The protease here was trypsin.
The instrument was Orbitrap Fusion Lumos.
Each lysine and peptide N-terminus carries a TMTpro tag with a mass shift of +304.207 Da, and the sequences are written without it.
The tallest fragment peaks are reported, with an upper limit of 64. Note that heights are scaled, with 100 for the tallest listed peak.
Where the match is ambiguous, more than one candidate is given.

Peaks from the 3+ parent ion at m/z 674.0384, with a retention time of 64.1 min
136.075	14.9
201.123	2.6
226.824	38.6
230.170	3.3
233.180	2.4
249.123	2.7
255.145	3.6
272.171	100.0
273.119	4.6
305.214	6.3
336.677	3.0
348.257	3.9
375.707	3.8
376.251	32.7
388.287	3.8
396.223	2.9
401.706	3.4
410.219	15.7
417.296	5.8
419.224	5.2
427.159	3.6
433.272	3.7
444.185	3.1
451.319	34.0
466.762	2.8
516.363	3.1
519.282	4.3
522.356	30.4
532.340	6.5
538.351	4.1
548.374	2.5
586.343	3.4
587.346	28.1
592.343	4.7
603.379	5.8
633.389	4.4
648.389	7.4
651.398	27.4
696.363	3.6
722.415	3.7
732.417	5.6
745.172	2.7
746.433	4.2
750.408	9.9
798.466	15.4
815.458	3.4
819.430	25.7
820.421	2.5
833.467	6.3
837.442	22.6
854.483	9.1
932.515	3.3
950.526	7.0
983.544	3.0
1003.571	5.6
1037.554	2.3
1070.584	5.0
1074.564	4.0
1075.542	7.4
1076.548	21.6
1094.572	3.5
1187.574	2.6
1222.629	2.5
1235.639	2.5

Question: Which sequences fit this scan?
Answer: APNYSISGQFEAK (99%)

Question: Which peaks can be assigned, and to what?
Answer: 136.075 [Imm-Y]; 201.123 [SI internal]; 273.119 [SGQ internal]; 305.214 [cleaved tag]; 348.257 [a(1)]; 376.251 [b(1)]; 451.319 [y(1)]; 522.356 [y(2)]; 587.346 [b(3)]; 633.389 [y(3)-H2O]; 651.398 [y(3)]; 722.415 [a(4)]; 750.408 [b(4)]; 798.466 [y(4)]; 819.430 [b(5)-H2O]; 820.421 [b(5)-NH3]; 837.442 [b(5)]; 932.515 [b(6)-H2O]; 950.526 [b(6)]; 983.544 [y(6)]; 1037.554 [b(7)]; 1070.584 [y(7)]; 1094.572 [b(8)]; 1222.629 [b(9)]

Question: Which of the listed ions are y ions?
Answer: y1, y2, y3, y4, y6 and y7.

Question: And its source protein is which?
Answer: Uncharacterized protein (Bd0952, Q6MPA7), residues 154 to 166.